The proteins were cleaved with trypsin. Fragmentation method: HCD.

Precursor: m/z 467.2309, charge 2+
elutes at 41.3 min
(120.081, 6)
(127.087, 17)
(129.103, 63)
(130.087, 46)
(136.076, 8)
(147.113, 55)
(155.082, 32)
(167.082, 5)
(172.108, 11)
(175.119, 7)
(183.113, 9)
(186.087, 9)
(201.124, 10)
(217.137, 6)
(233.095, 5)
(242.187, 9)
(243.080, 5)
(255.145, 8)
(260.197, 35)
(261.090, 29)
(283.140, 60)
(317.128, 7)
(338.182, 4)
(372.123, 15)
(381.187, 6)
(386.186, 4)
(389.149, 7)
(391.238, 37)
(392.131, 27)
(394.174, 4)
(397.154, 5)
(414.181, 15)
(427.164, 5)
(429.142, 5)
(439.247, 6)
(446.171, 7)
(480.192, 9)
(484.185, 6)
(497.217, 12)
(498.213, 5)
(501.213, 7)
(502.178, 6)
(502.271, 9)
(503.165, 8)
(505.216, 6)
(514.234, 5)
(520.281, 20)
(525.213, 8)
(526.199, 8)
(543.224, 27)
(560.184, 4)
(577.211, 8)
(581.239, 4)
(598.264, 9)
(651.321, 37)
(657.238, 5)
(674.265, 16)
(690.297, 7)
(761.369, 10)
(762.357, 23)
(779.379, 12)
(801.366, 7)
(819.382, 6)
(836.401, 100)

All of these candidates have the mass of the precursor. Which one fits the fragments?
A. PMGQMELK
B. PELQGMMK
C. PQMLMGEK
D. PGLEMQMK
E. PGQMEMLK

Option E. Matching b and y ions: 6 for A, 2 for B, 2 for C, 4 for D and 12 for E.

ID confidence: 99%
Peak labels:
| m/z | ion |
|---|---|
| 836.40 | y7 |
| 129.10 | y1-H2O |
| 283.14 | b3 |
| 147.11 | y1 |
| 130.09 | y1-NH3 |
| 391.24 | y3 |
| 651.32 | y5 |
| 260.20 | y2 |
| 155.08 | b2 |
| 261.09 | ME internal |
| 543.22 | b5 |
| 392.13 | MEM internal |
| 762.36 | y6-NH3 |
| 520.28 | y4 |
| 127.09 | a2 |
| 674.27 | b6 |
| 414.18 | b4 |
| 779.38 | y6 |
| 761.37 | y6-H2O |
| 242.19 | y2-H2O |
| 502.27 | y4-H2O |
| 186.09 | GQ internal |
| 526.20 | b5-NH3 |
| 255.15 | a3 |
| 525.21 | b5-H2O |
| 446.17 | GQME internal |
| 317.13 | GQM internal |
| 389.15 | QME internal |
| 819.38 | y7-NH3 |
| 505.22 | MEML internal |
| 381.19 | y6-H2O++ |
| 243.08 | ME-H2O internal |
| 657.24 | b6-NH3 |
| 397.15 | b4-NH3 |
| 233.10 | ME-CO internal |
| 386.19 | a4 |